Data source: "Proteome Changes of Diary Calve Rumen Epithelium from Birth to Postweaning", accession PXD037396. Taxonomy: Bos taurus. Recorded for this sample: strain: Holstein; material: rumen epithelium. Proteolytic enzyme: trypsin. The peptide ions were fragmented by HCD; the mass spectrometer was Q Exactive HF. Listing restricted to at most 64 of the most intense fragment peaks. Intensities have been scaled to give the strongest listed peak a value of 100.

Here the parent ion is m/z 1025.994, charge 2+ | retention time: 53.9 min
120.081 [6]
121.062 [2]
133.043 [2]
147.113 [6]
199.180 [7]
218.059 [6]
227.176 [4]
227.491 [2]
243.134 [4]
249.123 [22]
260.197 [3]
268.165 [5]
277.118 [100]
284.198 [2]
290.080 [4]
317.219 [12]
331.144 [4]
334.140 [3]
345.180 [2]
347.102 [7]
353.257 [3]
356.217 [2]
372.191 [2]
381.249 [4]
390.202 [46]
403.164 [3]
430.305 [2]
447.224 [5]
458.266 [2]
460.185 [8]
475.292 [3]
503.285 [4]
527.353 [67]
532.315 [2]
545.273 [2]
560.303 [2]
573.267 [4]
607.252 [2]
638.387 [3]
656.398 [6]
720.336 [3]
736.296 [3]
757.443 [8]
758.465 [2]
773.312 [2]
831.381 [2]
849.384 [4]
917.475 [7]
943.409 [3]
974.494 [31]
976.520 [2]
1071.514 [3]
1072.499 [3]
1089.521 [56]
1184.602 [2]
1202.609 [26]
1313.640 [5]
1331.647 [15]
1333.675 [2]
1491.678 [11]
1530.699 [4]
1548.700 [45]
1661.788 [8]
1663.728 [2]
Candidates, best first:
1) FELLGC[Carbamidomethyl]ELN[Deamidated]GC[Carbamidomethyl]TEPLGLK | 99%
Formula: C89H143N21O30S2 | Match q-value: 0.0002 | Organism: Bos taurus | Observed mass: 2049.973 Da | Stretches of unproven order: F1-E2
Fragment ions:
immonium F 120.08
immonium C(cam) 133.04
y1 147.11
int. LL-CO 199.18
int. GC[Carbamidomethyl] 218.06
int. LL 227.18
int. EL 243.13
a2 249.12
y2 260.20
int. PLG 268.17
b2 277.12
int. LLG 284.20
int. C[Carbamidomethyl]E 290.08
y3 317.22
int. LGC[Carbamidomethyl] 331.14
int. GC[Carbamidomethyl]E 347.10
int. ELL 356.22
b3-H2O 372.19
int. PLGL 381.25
b3 390.20
int. C[Carbamidomethyl]EL 403.16
y4 430.31
int. LGC[Carbamidomethyl]E 460.19
a4 475.29
b4 503.29
y5 527.35
a5 532.32
b5 560.30
y6-H2O 638.39
y6 656.40
b6 720.34
y7 757.44
b7 849.38
y8 917.48
y9 974.49
y10-H2O 1071.51
y10-NH3 1072.50
y10 1089.52
y11-H2O 1184.60
y11 1202.61
y12-H2O 1313.64
y12 1331.65
y13 1491.68
y14-H2O 1530.70
y14 1548.70
y15 1661.79